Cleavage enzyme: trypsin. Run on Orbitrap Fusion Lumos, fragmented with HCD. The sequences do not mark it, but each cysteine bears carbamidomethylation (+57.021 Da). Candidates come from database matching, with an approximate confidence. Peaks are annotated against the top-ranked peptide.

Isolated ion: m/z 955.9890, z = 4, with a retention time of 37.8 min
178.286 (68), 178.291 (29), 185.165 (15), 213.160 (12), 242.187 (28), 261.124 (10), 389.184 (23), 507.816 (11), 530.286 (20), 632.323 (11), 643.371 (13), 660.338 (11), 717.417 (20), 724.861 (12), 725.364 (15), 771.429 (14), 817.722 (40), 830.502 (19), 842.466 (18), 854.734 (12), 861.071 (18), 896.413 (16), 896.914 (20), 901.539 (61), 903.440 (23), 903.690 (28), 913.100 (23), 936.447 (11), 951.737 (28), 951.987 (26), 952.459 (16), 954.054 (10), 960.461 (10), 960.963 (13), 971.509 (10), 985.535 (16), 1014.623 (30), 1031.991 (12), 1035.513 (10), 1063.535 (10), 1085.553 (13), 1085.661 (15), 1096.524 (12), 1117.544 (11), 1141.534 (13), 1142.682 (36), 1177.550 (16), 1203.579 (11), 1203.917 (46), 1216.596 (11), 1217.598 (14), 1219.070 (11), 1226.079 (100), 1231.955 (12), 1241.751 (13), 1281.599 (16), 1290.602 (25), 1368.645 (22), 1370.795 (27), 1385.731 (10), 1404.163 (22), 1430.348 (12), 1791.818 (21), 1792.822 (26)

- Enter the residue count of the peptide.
  Number of residues: 34.

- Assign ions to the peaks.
  y4 at 530.286, y5 +L at 643.371, y6 +Q at 771.429, y7 +A at 842.466, y8 +E at 971.509, y9 +N at 1085.553, y10 +M at 1216.596, y15 at 1791.818, y15 2+ at 896.413, y16 2+ +K at 960.461, y17 2+ +E[+14.0157] at 1031.991, y19 2+ +YQ at 1177.550, y20 2+ +P at 1226.079, y20 3+ at 817.722, y21 2+ +E at 1290.602, y23 2+ +GV at 1368.645, y24 2+ +A at 1404.163, y24 3+ at 936.447, y27 3+ +LAI at 1035.513, b7 at 717.417, b8 +L at 830.502, b9 +A at 901.539, b10 +I at 1014.623, b10 2+ at 507.816, b11 +A at 1085.661, b12 +G at 1142.682, b13 +V at 1241.751, b14 +E at 1370.795, y21-H2O 2+ at 1281.599, prec-NH3 4+ at 951.737, internal-PY at 261.124, internal-PYQ at 389.184, internal-PYQE[+14.0157]K at 660.338, y15 2+ isotope at 896.914, prec-NH3 4+ isotope at 951.987, y16 2+ isotope at 960.963, y10 isotope at 1217.598, y15 isotope at 1792.822

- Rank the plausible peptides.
  KTSSLSILAIAGVEPYQE[+14.0157]KPGEEYMNEAQLAHFR (highly likely)

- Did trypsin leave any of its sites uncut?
  n = 1; after K1.

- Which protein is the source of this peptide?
  RNA polymerase-binding transcription factor DksA (dksA, P0ABS3), residues 8 to 41.